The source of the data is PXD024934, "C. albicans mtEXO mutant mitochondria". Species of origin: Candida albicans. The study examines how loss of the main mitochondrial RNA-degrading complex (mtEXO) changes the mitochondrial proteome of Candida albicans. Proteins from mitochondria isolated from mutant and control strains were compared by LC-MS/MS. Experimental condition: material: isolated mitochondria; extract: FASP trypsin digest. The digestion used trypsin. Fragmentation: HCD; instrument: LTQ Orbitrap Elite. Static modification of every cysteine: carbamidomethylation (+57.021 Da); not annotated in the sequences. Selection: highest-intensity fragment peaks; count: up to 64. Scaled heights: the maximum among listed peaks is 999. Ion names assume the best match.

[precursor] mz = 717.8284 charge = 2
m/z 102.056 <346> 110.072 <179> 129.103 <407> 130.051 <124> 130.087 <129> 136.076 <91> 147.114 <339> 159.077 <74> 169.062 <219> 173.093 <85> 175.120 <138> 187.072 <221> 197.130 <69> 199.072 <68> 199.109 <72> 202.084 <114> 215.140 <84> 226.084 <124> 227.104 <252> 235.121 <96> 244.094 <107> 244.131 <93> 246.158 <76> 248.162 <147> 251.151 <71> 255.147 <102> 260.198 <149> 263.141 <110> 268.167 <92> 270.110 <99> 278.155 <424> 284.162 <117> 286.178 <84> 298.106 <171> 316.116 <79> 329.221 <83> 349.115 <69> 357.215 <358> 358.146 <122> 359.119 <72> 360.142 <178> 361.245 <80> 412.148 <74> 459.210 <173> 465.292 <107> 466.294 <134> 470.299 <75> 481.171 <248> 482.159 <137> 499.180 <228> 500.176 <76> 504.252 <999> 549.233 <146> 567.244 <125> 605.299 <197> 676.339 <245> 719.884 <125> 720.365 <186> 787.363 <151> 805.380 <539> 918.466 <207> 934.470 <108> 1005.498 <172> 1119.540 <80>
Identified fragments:
102.056	a_1
129.103	y_1-H2O
130.087	y_1-NH3
147.114	y_1
159.077	a_2
169.062	b_2-H2O
173.093	int(AT)
187.072	b_2
199.109	int(TP)
202.084	int(NS)
226.084	int(EN-H2O)
227.104	int(PE)
244.094	int(EN)
278.155	y_2
298.106	b_3-H2O
316.116	b_3
358.146	int(PEM)
412.148	b_4-H2O
499.180	b_5-H2O
504.252	y_4
605.299	y_5
676.339	y_6
787.363	y_7-H2O
805.380	y_7
918.466	y_8
1005.498	y_9
1119.540	y_10
Possible identities:
* EGENSIEATPEMK (0.99)
Mods: none | Elemental formula: C58H95N15O25S | Calculated mass: 1433.6344 Da | Backbone bonds with an ion: 10 of 12 | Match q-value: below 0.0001 | From protein: ATP-binding cassette transporter (YOR1, A0A1D8PIM2) | Protein's organism: Candida albicans | Measured neutral mass: 1433.642 Da | Stretches of unproven order: E1-G2, P10-E11